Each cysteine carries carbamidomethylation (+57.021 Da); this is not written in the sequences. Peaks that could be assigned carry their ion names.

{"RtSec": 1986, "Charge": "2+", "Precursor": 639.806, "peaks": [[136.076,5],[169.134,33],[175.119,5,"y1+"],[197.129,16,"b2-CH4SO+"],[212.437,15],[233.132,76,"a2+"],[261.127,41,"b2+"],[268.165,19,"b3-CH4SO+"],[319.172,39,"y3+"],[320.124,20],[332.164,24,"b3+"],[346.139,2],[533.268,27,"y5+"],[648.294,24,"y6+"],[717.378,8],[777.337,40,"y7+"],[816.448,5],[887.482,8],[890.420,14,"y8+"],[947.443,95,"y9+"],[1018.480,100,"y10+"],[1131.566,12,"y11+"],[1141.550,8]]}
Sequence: M[Oxidation]LAGLEDVN[Deamidated]SGR, probability 0.99
Mods: oxidation on M1 and deamidation on N9; Calculated monoisotopic mass: 1277.5922 Da; Intensity explained: 84%; Backbone bonds with an ion: 9 of 11; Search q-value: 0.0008; Precursor neutral mass: 1277.597 Da; Residues whose order the peaks leave open: V8-N9, S10-G11

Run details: Cleaved with trypsin. Spectra were acquired on Q Exactive HF.